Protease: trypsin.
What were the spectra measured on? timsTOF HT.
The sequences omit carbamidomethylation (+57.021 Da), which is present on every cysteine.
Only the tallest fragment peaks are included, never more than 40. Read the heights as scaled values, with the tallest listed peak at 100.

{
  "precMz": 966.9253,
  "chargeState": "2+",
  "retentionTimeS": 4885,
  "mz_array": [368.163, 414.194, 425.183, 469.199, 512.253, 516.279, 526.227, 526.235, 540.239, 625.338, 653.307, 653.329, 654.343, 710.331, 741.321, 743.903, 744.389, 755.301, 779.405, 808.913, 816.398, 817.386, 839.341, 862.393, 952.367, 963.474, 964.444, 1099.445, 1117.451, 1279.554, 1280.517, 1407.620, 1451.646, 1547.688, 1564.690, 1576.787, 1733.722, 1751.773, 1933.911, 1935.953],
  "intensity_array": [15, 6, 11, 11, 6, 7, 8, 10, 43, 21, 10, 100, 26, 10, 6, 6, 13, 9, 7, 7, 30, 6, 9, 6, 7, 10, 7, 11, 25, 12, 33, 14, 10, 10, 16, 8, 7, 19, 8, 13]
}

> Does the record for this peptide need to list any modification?
None to report.

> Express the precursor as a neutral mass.
Neutral mass = 2 × (m/z − 1.00728) = 1931.836 Da.

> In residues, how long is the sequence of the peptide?
Residues: 18.

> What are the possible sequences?
GGGEPAAIYFDNSQTGWY [high]

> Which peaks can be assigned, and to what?
368.16 y2 | 425.18 y3 | 469.20 b6 | 516.28 PAAIY internal | 526.23 y4 | 540.24 b7 | 653.33 b8 | 741.32 y6 | 816.40 b9 | 952.37 y8-H2O | 963.47 b10 | 1099.45 y9-H2O | 1117.45 y9 | 1279.55 b13 | 1280.52 y10 | 1407.62 b14 | 1547.69 b16-H2O | 1733.72 b17-H2O | 1751.77 b17